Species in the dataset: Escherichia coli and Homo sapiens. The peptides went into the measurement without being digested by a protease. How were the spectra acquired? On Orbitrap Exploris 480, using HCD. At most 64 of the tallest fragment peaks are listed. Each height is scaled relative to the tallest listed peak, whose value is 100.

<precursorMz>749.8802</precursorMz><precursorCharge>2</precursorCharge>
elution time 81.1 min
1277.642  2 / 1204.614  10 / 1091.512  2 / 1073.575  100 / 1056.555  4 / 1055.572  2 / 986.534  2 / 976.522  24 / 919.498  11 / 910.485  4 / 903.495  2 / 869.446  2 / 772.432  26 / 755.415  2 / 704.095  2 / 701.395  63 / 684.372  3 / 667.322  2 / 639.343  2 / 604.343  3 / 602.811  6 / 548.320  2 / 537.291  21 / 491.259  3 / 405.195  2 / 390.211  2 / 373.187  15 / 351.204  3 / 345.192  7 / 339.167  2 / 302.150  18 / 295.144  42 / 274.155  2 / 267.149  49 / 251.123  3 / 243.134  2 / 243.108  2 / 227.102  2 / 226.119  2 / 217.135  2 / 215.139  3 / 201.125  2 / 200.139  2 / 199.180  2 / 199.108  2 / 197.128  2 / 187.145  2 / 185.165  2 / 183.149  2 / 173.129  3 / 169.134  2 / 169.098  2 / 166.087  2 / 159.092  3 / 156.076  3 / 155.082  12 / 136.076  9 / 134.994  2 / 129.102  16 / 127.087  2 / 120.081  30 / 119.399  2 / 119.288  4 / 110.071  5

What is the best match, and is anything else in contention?
FFMPGFAPLTARGS
Chance of being right: 0.99

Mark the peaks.
120.081 F immonium | 127.087 PG-CO internal | 155.082 PG internal | 169.098 AP internal | 187.145 LT-CO internal | 197.128 LT-H2O internal | 215.139 LT internal | 267.149 a2 | 295.144 b2 | 302.150 y3-NH3 | 351.204 y7(2+) | 373.187 y4-NH3 | 390.211 y4 | 491.259 y5 | 537.291 y11(2+) | 602.811 y12(2+) | 604.343 y6 | 684.372 y7-NH3 | 701.395 y7 | 772.432 y8 | 919.498 y9 | 976.522 y10 | 1055.572 y11-H2O | 1056.555 y11-NH3 | 1073.575 y11 | 1204.614 y12